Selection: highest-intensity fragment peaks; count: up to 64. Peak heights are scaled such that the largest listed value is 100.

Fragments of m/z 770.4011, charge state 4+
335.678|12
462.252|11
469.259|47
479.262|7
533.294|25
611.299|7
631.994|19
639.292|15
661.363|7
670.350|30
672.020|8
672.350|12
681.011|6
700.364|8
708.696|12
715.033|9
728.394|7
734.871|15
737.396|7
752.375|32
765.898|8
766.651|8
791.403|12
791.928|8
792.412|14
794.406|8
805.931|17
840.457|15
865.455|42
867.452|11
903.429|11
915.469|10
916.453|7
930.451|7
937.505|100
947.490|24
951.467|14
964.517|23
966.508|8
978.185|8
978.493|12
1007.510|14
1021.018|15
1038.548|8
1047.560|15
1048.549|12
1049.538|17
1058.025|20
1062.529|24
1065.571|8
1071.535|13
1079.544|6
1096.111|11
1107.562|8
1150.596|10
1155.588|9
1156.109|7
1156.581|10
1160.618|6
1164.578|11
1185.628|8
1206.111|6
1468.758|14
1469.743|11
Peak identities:
mz,ion
462.25,y4
533.29,y5 +A
670.35,y6 +H
335.68,y6^2
840.46,y8 +AV
937.51,y9 +P
469.26,y9^2
1038.55,y10 +T
1185.63,y11 +F
1468.76,y14 +PAD
734.87,y14^2
1007.51,y19^2
672.02,y19^3
1058.03,y20^2 +T
1107.56,y21^2 +V
867.45,y24^3 +C[+57.0215]LL
479.26,b4
639.29,b5 +C[+57.0215]
752.38,b6 +L
865.46,b7 +L
964.52,b8 +V
1065.57,b9 +T
737.40,b13^2
805.93,b14^2 +H
947.49,b17^2 +PAD
631.99,b17^3
1021.02,b18^2 +F
681.01,b18^3
1071.54,b19^2 +T
1155.59,b21^2 +PA
794.41,y15-18^2
1049.54,y20-17^2
1047.56,b9-18
728.39,b13-18^2
1062.53,b19-18^2
611.30,a5
765.90,precursor-18^4
672.35,y19^3 13C
Best hit: [+27.9949]-LLSHC[+57.0215]LLVTLASHHPADFTPAVHASLDK
Probability correct: 80%

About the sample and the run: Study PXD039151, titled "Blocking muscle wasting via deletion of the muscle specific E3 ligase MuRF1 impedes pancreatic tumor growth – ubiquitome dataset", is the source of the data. Derived from Mus musculus. Tibialis anterior muscles pooled per group (3-6 mice), proteins extracted and trypsin digested, diGly (K-ε-GG) peptides enriched with the PTMScan Ubiquitin Remnant Motif kit, LC-MS/MS on Orbitrap Fusion Lumos. Conditions of this sample: material: tibialis anterior muscle (pooled); extract: diGly (K-ε-GG) ubiquitin remnant peptide enrichment. Digestion: trypsin. Fragmentation: HCD; instrument: Orbitrap Fusion Lumos.